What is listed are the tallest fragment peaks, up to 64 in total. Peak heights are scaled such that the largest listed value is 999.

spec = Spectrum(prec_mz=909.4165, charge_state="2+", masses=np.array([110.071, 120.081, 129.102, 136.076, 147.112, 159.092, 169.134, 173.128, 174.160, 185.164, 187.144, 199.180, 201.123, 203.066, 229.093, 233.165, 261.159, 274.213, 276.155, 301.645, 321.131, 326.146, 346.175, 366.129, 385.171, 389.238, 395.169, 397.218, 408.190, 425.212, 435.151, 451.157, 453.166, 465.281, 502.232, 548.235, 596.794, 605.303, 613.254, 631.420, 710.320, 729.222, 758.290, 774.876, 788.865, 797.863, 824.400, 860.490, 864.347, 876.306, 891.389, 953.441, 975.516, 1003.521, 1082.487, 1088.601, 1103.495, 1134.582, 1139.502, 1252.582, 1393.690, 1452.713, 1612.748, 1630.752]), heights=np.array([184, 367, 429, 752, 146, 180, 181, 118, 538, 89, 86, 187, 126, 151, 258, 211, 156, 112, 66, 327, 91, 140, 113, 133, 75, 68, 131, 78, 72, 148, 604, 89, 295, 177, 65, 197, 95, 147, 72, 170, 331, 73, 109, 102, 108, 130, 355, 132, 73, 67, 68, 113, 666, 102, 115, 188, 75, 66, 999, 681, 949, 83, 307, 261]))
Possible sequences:
1. SDYSILGEEC[Carbamidomethyl]QFIEK | 99%
Mods: carbamidomethylation on C10
Molecular formula: C79H120N18O29S
Calculated mass: 1816.8189 Da
Precursor error: -0.3 ppm
Explained intensity: 40%
Cleavages seen: 11 of 14
Protein: Kininogen 1 L homeolog precursor (kng1.L, Q5XKA7)
Position in protein: 323-337
Precursor neutral mass: 1816.818 Da
Residues the ladder does not order: S1-D2, C10-F12
Matched peaks: y1 at 147.112, y2 at 276.155, y3 at 389.238, y6 at 824.400, y7 at 953.441, y8 at 1082.487, y9 at 1139.502, y10 at 1252.582, y12 at 1452.713, b2 at 203.066, b3 at 366.129, b4 at 453.166, y1-H2O at 129.102, b4-H2O at 435.151, b5-H2O at 548.235, immonium F at 120.081, immonium Y at 136.076

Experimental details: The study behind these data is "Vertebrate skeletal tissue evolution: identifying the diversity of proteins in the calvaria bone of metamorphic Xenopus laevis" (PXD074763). The sample analysed here came from Xenopus laevis. Conditions of this sample: material: calvaria bone (frontoparietal); time: stage NF60 (metamorphic tadpole). Digest: trypsin. Instrument used: Q Exactive HF-X. Peaks come from MaxQuant's processed lists, in which most multiply charged fragments are given as 1+.